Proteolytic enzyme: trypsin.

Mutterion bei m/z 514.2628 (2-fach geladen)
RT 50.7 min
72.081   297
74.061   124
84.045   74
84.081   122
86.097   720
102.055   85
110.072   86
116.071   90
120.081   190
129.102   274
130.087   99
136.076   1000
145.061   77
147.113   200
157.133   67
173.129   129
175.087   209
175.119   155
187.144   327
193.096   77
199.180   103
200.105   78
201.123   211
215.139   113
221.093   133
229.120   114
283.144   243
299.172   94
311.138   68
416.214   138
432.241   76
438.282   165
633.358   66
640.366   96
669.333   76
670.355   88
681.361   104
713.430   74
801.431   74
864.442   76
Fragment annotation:
mz,ion
84.045,immonium E-H2O
84.081,immonium K-NH3
86.097,immonium L/I
102.055,immonium E
129.102,y1-H2O+
130.087,y1-NH3+
136.076,immonium Y
147.113,y1+
193.096,a2+
221.093,b2+
864.442,y8+
Proposed peptide: YGSAEM(ox)LLK (prob. 0.90)
Molecular formula: C45H74N10O15S
Monoisotopic mass: 1026.5056 Da
Mass error: +5.3 ppm
Intensity explained: 43%
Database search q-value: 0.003